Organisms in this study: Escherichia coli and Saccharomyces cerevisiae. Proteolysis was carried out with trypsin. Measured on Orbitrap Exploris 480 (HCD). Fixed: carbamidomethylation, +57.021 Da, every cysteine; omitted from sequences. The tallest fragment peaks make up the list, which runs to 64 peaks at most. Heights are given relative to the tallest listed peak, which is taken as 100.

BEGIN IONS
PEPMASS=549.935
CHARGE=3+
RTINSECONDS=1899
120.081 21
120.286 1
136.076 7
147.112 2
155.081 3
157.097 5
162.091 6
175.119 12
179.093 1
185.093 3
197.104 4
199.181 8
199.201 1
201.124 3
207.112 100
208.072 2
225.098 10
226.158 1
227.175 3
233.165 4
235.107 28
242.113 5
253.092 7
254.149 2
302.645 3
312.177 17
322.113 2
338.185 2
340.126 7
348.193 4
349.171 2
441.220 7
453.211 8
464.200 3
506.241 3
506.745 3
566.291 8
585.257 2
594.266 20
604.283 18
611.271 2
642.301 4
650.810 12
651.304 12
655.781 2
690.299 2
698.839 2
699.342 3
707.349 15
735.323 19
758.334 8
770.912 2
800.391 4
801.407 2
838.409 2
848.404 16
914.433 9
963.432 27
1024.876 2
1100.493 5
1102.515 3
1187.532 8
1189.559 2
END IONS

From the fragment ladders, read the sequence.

The 3+ precursor at m/z 549.935 corresponds to a neutral mass of 1646.783 Da.

The y series goes from the C-terminus, and its starting value is water plus a proton (19.018):
y1 175.119: +156.101 = R
y2 312.177: +137.058 = H
y3 441.220: +129.043 = E
y4 604.283: +163.063 = Y
y5 735.323: +131.040 = M
y6 848.404: +113.081 = L/I
y7 963.432: +115.028 = D
y8 1100.493: +137.061 = H
y9 1187.532: +87.039 = S
MH+ - last y ion: 460.26 = residues left unassigned

The b ladder begins at 1.007 (a proton) and is read from the N-terminus:
b2 235.107: +234.100 = a gap, perhaps A + Y, or F + S, or H + P
b3 348.193: +113.086 = L/I
b(n) 800.391: +452.198 = residues left unassigned

Between the cleavages of b 348.193 and y 1187.532, by the precursor mass: 113.07 = L/I

So far the sequence reads [gap 234.100]LLSHDLMYEHR, with masses in place of the unread parts. Mass does not tell L from I, so L stands for either.

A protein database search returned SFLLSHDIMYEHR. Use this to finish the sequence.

The gap of 234.100 is SF, calculated 234.100.
Calculated mass 1646.788 Da; observed 1646.783 Da.

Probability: 99%
Peak identities:
m/z 120.081: F immonium
m/z 136.076: Y immonium
m/z 175.119: y1
m/z 197.104: internal-SH-CO
m/z 199.181: internal-LL-CO
m/z 201.124: internal-LS
m/z 207.112: a2
m/z 225.098: internal-SH
m/z 227.175: internal-LL
m/z 235.107: b2
m/z 253.092: internal-HD
m/z 302.645: y4(2+)
m/z 312.177: y2
m/z 322.113: internal-SHD-H2O
m/z 340.126: internal-SHD
m/z 348.193: b3
m/z 441.220: y3
m/z 453.211: internal-LSHD
m/z 585.257: y9-H2O(2+)
m/z 594.266: y9(2+)
m/z 604.283: y4
m/z 642.301: y10-NH3(2+)
m/z 650.810: y10(2+)
m/z 698.839: y11-NH3(2+)
m/z 699.342: y11-NH3(2+)+i
m/z 707.349: y11(2+)
m/z 735.323: y5
m/z 800.391: b7
m/z 848.404: y6
m/z 963.432: y7
m/z 1100.493: y8
m/z 1187.532: y9
m/z 1189.559: b10-H2O